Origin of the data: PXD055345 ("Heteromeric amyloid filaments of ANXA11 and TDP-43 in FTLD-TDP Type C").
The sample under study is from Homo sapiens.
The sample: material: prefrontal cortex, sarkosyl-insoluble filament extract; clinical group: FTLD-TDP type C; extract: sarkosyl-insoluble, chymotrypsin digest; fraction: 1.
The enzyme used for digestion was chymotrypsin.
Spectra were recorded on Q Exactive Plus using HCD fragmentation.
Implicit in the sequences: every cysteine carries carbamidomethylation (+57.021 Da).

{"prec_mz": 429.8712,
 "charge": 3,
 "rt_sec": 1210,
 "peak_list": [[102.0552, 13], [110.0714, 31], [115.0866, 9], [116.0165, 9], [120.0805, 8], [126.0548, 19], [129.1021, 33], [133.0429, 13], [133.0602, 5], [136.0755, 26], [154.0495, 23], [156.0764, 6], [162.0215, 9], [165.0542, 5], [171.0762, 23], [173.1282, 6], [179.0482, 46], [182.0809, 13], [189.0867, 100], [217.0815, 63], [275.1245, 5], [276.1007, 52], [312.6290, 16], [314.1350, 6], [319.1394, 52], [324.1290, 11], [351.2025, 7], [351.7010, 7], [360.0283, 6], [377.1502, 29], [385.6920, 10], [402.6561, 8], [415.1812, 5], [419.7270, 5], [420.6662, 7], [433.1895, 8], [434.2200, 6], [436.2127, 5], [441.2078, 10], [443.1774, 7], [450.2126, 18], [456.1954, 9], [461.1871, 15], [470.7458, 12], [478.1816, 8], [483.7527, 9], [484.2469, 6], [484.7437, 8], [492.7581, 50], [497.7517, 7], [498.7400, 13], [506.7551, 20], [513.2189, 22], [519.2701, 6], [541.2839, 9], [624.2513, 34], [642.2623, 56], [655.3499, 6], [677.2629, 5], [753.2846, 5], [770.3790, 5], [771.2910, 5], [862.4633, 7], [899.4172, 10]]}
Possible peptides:
#1 TPRGKDDEIPC - 99%
Formula: C52H86N16O20S; Error: -0.6 ppm; Share of listed intensity explained: 20%; Bond coverage: 5 of 10; Specificity: one end was not made by the enzyme; Order taken from the database: T1-D6
Peak annotations:
mz,ion
102.0552,immonium E
133.0429,immonium C(cam)
179.0482,y1
276.1007,y2
385.6920,b7^2
441.2078,b8-H2O^2
450.2126,b8^2
497.7517,b9-H2O^2
506.7551,b9^2
655.3499,b6
770.3790,b7
899.4172,b8